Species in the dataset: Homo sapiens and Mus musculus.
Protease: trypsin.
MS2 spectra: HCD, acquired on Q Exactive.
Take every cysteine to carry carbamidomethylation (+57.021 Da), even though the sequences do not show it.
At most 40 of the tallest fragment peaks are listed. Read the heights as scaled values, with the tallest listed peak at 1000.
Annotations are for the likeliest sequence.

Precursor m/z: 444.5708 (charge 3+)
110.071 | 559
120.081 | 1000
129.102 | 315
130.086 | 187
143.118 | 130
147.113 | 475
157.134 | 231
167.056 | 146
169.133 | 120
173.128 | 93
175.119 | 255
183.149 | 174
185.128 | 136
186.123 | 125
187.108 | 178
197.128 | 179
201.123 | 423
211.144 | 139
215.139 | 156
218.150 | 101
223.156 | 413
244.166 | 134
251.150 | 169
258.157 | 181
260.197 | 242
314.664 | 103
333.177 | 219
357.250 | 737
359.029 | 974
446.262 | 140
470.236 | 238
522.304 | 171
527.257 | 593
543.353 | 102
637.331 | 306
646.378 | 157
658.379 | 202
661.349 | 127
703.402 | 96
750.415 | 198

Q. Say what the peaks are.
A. 147.113 (y1 +K) | 260.197 (y2 +L) | 357.250 (y3 +P) | 543.353 (y5 +SV) | 658.379 (y6 +D) | 258.157 (b2 +RT) | 470.236 (b4 +PD) | 527.257 (b5 +G) | 129.102 (y1-18) | 130.086 (y1-17) | 120.081 (F immonium)

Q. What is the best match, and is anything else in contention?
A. RTPDGFDSVPLK - 99%

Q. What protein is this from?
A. Endosome/lysosome-associated apoptosis and autophagy regulator 1 (ELAPOR1, Q6UXG2, Homo sapiens), residues 992 to 1003; it is shared, with other genes numbering 1.

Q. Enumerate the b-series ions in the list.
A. b2, b4 and b5.